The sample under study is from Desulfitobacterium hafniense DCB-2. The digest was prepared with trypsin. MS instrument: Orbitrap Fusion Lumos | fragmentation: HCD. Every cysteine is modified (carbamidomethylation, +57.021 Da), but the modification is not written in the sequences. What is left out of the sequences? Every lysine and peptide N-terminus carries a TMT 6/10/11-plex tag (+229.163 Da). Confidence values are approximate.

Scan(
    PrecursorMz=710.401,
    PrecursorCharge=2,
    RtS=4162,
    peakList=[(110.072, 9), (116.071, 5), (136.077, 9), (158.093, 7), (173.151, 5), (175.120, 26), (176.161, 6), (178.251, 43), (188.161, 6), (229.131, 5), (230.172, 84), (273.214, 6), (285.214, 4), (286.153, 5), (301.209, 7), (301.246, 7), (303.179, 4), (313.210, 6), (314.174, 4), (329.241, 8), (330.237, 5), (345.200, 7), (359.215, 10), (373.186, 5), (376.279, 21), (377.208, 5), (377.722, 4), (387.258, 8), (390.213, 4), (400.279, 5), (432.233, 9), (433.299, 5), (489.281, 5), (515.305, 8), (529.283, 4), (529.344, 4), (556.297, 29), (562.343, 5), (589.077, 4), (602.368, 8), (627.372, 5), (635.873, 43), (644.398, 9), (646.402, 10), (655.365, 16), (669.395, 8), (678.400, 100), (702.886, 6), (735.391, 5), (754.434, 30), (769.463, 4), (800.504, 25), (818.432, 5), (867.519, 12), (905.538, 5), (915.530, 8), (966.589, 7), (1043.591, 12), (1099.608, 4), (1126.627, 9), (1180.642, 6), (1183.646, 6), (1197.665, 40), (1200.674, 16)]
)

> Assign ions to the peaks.
175.120 y1
303.179 y3
390.213 y4
489.281 y5
602.368 y6
800.504 y8
915.530 y9
1043.591 y10
377.208 b1
818.432 b5
158.093 y1-NH3
229.131 y2-NH3
286.153 y3-NH3
373.186 y4-NH3
556.297 b3-CH4SO
655.365 b4-CH4SO
754.434 b5-CH4SO
867.519 b6-CH4SO
966.589 b7-CH4SO
1099.608 b8-H2O
678.400 precursor-CH4SO²⁺
230.172 tag ion

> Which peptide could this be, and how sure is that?
1) M(+15.99)QDVVIVSGAR (near certain)

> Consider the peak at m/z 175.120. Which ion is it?
The signal at m/z 175.120 is annotated y1: the last residue (R), charge 1+.

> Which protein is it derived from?
Acetyl-CoA acetyltransferase (Dhaf_3545, B8FQA2), residues 1 to 11.

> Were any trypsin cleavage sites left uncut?
No missed sites.

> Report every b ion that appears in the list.
b1 and b5.